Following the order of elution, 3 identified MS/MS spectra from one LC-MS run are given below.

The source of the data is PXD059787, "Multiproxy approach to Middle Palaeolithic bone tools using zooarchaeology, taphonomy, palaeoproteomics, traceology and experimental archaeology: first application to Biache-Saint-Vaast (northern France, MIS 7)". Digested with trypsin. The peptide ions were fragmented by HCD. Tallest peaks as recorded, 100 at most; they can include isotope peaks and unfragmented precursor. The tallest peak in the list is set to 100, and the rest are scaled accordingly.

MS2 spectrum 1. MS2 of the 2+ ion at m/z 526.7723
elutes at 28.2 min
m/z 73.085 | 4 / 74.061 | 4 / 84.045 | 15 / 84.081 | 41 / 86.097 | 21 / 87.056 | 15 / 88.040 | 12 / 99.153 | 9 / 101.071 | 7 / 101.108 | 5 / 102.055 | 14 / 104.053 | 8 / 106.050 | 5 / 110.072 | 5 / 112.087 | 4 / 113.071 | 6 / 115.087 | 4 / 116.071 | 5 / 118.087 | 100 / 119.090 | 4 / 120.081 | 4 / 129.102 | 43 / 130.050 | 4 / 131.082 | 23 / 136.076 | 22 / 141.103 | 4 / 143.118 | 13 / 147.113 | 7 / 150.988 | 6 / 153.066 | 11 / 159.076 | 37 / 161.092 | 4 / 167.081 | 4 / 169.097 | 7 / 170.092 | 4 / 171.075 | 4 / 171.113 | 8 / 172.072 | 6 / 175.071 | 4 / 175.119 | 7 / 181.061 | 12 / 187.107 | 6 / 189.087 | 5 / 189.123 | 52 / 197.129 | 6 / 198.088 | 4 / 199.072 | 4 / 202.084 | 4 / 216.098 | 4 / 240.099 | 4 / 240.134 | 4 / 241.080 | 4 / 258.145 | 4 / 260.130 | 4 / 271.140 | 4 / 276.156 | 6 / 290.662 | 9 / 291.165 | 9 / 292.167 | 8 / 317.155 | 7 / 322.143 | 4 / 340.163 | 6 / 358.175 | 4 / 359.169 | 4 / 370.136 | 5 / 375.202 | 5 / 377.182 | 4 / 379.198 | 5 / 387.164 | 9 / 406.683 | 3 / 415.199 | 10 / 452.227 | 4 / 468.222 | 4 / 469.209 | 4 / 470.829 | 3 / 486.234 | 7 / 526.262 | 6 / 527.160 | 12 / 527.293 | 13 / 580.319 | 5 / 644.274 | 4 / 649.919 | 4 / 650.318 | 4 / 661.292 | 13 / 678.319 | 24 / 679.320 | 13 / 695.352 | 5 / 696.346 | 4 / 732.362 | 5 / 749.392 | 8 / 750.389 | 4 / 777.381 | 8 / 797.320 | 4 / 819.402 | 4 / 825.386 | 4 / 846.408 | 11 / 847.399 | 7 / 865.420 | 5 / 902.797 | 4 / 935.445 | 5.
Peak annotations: 84.045 -> immonium Q-17, 84.081 -> immonium K-17, 87.056 -> immonium N, 101.071 -> immonium Q, 101.108 -> a1, 118.087 -> y1, 119.090 -> y1 iso1, 136.076 -> immonium Y, 171.113 -> y2-18, 189.123 -> y2, 258.145 -> y3-18, 271.140 -> int(GNV), 276.156 -> y3, 379.198 -> b3, 387.164 -> int(SQGN), 661.292 -> b6-17, 678.319 -> b6, 679.320 -> b6 iso1, 749.392 -> a7, 750.389 -> a7 iso1, 777.381 -> b7, 846.408 -> b8-18, 847.399 -> b8-17, 935.445 -> b9
Peptide: KYSQGNVSAV
ID confidence: 98%
Elemental formula: C45H73N13O16
Monoisotopic mass: 1051.5298 Da
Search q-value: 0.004
Observed mass: 1051.530 Da

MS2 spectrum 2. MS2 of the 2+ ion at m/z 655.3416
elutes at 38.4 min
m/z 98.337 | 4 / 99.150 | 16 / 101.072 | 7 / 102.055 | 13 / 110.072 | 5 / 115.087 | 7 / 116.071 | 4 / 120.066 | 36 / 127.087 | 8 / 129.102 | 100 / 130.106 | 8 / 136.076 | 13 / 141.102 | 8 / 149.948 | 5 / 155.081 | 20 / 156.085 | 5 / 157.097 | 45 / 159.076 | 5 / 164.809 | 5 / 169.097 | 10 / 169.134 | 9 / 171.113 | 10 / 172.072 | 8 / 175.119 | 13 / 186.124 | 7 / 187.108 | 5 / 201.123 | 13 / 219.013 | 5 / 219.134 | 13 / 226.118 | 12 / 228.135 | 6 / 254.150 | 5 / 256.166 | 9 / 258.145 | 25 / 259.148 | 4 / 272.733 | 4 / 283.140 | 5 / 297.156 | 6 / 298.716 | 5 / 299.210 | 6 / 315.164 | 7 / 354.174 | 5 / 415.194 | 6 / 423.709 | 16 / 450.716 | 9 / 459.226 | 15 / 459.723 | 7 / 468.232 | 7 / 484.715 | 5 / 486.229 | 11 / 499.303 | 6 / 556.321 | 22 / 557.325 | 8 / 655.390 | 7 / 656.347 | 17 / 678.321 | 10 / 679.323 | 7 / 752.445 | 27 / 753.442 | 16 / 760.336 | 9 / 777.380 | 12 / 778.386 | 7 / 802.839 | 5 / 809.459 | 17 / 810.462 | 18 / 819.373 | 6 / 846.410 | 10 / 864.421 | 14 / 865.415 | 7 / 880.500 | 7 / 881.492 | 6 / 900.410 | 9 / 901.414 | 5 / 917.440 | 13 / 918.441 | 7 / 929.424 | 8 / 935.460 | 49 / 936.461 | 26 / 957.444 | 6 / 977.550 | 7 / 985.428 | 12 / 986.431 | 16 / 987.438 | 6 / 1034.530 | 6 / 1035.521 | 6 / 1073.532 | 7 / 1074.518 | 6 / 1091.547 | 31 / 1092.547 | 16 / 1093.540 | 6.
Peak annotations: 101.072 -> immonium Q, 102.055 -> y1-18, 120.066 -> y1, 136.076 -> immonium Y, 201.123 -> y2-18, 219.134 -> y2, 228.135 -> int(AVG), 256.166 -> int(VGV), 258.145 -> y3-18, 259.148 -> y3-18 iso1, 315.164 -> int(SAVG), 423.709 -> b8-18(2+), 459.226 -> b9-18(2+), 459.723 -> b9-18(2+) iso1, 468.232 -> b9(2+), 678.321 -> b6, 679.323 -> b6 iso1, 846.410 -> b8-18, 864.421 -> b8, 917.440 -> b9-18, 918.441 -> b9-18 iso1, 935.460 -> b9, 936.461 -> b9 iso1, 1034.530 -> b10, 1073.532 -> b11-18, 1074.518 -> b11-17, 1091.547 -> b11, 1092.547 -> b11 iso1
Peptide: KYSQGNVSAVGVT
ID confidence: 99%
Elemental formula: C56H92N16O20
Monoisotopic mass: 1308.6674 Da
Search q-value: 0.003
Observed mass: 1308.669 Da

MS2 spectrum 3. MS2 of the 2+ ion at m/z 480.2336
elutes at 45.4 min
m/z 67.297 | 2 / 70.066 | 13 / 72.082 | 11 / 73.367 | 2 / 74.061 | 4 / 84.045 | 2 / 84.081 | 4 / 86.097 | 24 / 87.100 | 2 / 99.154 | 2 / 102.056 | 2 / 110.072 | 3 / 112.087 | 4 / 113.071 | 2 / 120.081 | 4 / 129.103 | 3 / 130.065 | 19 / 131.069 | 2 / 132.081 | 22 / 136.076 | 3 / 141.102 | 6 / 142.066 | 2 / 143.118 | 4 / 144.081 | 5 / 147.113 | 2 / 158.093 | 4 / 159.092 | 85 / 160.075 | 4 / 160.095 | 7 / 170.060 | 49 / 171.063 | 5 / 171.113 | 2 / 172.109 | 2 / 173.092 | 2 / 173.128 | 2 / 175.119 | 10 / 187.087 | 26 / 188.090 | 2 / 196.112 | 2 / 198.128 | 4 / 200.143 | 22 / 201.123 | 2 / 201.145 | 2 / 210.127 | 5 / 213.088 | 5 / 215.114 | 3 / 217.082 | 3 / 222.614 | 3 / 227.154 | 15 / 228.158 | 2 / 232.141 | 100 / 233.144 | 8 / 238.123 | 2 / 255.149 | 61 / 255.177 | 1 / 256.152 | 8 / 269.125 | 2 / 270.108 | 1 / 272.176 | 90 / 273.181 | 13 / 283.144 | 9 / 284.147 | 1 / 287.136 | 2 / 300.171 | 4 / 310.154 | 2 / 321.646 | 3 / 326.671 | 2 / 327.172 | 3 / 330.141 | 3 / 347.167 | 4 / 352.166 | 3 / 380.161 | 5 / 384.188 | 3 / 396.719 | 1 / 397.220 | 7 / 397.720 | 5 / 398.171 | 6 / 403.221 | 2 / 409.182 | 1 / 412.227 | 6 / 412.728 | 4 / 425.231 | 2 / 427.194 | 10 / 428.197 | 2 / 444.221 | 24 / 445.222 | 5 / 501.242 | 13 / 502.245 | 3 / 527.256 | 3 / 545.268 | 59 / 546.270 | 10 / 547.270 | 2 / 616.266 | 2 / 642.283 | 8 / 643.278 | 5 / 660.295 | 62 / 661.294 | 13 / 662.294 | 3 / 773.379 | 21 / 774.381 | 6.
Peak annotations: 70.066 -> immonium P, 74.061 -> immonium T, 86.097 -> immonium L/I, 87.100 -> immonium L/I iso1, 112.087 -> immonium R-17, 158.093 -> y1-17, 159.092 -> immonium W, 160.095 -> immonium W iso1, 175.119 -> y1, 213.088 -> int(PD), 215.114 -> y2-17, 217.082 -> int(DT), 222.614 -> y4(2+), 232.141 -> y2, 233.144 -> y2 iso1, 270.108 -> int(PDG), 272.176 -> a2, 273.181 -> a2 iso1, 300.171 -> b2, 321.646 -> y6-18(2+), 330.141 -> y3-17, 347.167 -> y3, 427.194 -> y4-17, 428.197 -> y4-17 iso1, 444.221 -> y4, 445.222 -> y4 iso1, 527.256 -> y5-18, 545.268 -> y5, 546.270 -> y5 iso1, 547.270 -> y5 iso2, 642.283 -> y6-18, 660.295 -> y6, 661.294 -> y6 iso1, 662.294 -> y6 iso2, 773.379 -> y7, 774.381 -> y7 iso1
Peptide: WIDTPDGR
ID confidence: 99%
Elemental formula: C42H62N12O14
Monoisotopic mass: 958.4508 Da
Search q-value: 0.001
Observed mass: 958.453 Da